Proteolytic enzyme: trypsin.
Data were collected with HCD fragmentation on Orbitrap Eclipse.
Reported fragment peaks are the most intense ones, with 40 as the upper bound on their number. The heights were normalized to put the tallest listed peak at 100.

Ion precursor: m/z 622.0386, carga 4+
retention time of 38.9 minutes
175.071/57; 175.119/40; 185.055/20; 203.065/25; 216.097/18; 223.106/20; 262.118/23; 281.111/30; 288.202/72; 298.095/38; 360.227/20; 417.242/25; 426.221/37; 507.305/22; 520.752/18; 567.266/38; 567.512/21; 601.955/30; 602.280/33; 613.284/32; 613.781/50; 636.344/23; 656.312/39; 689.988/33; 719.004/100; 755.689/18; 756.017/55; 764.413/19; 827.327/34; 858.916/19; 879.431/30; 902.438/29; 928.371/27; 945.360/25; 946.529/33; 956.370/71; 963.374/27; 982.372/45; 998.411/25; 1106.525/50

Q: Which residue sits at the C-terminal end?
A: R, that is, arginine.

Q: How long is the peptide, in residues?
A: 21 amino acid residues.

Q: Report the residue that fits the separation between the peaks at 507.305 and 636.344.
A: Gap: 129.039 | Match: glutamate (E) | Residue mass: 129.043

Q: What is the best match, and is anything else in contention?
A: DSQSTYSSHDKELQDQEFGKR
Est. probability: 0.90
Runners-up: n/a

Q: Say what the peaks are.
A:
175.071  a2
175.119  y1
185.055  b2-H2O
203.065  b2
507.305  y4
601.955  y15^3+
636.344  y5
656.312  y16^3+
689.988  y17^3+
719.004  y18^3+
858.916  y14^2+
879.431  y7
902.438  y15^2+

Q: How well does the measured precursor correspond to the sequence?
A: Error in ppm: +4.0 (calculated m/z 622.0361).

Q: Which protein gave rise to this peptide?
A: 182 kDa tankyrase-1-binding protein (Tnks1bp1, A0A9J7JM77), residues 834 to 854; it is shared, with other genes numbering 1.

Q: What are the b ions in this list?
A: b2.